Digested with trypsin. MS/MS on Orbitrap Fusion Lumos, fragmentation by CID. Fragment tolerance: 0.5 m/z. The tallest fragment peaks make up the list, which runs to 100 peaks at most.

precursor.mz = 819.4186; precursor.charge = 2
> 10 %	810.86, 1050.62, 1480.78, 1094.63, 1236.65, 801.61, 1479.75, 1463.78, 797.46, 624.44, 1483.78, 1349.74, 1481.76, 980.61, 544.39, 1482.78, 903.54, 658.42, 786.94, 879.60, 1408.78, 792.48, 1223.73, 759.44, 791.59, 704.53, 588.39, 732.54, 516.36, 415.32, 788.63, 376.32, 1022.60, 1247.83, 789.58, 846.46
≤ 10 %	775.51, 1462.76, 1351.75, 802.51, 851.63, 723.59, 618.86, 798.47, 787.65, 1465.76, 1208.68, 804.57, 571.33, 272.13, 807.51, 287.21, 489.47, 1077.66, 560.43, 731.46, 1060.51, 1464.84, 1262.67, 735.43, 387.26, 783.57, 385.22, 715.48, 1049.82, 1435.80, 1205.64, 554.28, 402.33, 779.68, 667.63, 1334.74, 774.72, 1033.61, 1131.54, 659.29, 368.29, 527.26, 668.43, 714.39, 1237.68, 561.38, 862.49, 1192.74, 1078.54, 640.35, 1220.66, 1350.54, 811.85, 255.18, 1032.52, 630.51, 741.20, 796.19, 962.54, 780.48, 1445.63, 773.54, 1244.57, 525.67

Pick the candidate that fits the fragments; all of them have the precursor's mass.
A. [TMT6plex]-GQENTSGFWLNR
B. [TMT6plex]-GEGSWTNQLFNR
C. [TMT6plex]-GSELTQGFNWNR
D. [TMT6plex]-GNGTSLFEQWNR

Option A. Matching the b and y ions to the spectrum gives 20 for A, 7 for B, 6 for C and 9 for D.

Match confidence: near certain
Peak annotations: y(2)-NH3+ (272.13), b(1)+ (287.21), y(3)-NH3+ (385.22), a(2)+ (387.26), y(3)+ (402.33), b(2)+ (415.32), a(3)+ (516.36), b(3)-NH3+ (527.26), b(3)+ (544.39), y(4)-NH3+ (571.33), y(4)+ (588.39), a(4)+ (630.51), b(4)-H2O+ (640.35), b(4)+ (658.42), b(4)+ M+1 (659.29), a(5)+ (731.46), y(5)+ (735.43), b(5)+ (759.44), y(6)-NH3+ (775.51), y(6)+ (792.48), precursor-H2O++ (810.86), b(6)+ (846.46), y(7)-NH3+ (862.49), y(7)+ (879.60), b(7)+ (903.54), y(8)-H2O+ (962.54), y(8)+ (980.61), a(8)+ (1022.60), b(8)-H2O+ (1032.52), b(8)-NH3+ (1033.61), b(8)+ (1050.62), y(9)-NH3+ (1077.66), y(9)-NH3+ M+1 (1078.54), y(9)+ (1094.63), y(10)-H2O+ (1205.64), a(9)+ (1208.68), y(10)+ (1223.73), b(9)+ (1236.65), b(9)+ M+1 (1237.68), y(11)-NH3+ (1334.74), b(10)+ (1349.74), b(10)+ M+1 (1350.54), y(11)+ (1351.75), a(11)+ (1435.80), b(11)+ (1463.78), b(11)+ M+1 (1464.84)